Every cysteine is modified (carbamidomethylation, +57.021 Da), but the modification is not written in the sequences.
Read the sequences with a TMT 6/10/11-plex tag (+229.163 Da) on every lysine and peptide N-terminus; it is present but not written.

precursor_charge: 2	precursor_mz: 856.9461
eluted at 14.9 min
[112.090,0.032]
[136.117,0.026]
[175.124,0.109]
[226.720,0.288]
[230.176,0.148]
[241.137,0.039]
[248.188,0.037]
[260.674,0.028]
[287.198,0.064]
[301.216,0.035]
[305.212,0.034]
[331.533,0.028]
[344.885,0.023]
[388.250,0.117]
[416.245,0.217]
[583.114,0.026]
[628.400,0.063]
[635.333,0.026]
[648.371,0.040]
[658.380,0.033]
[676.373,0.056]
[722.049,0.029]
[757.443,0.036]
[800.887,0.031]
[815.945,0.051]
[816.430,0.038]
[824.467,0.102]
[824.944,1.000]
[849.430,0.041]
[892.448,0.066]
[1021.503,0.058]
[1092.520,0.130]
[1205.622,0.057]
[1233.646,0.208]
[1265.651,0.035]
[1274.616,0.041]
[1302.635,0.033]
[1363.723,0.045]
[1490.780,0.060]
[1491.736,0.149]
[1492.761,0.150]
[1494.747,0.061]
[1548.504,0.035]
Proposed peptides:
#1 GEPYSEEAISVM[Oxidation]R	90%
Calculated mass: 1711.8290 Da; Mass error: +28.4 ppm; Share of listed intensity explained: 61%; Backbone bonds with an ion: 8 of 12; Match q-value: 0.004; Order not fixed by the main ion series: P3-Y4, S5-E6, S10-M12
Fragment assignments: [(112.090, "immonium R-NH3"), (175.124, "y1"), (230.176, "tag ion"), (287.198, "b1"), (388.250, "a2"), (416.245, "b2"), (628.400, "y6-CH4SO"), (648.371, "a4"), (676.373, "b4"), (757.443, "y7-CH4SO"), (824.944, "prec-CH4SO 2+"), (892.448, "b6"), (1021.503, "b7"), (1092.520, "b8"), (1205.622, "b9"), (1233.646, "y11-CH4SO")]

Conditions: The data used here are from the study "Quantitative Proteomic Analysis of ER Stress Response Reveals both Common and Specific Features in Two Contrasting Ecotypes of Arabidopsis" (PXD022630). The sample was obtained from Arabidopsis thaliana. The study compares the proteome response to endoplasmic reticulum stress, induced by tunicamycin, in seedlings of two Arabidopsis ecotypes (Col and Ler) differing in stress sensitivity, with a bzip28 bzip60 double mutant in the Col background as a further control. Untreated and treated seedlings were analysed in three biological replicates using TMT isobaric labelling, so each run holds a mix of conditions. Digestion of the proteins employed trypsin. Instrument: Q Exactive, HCD.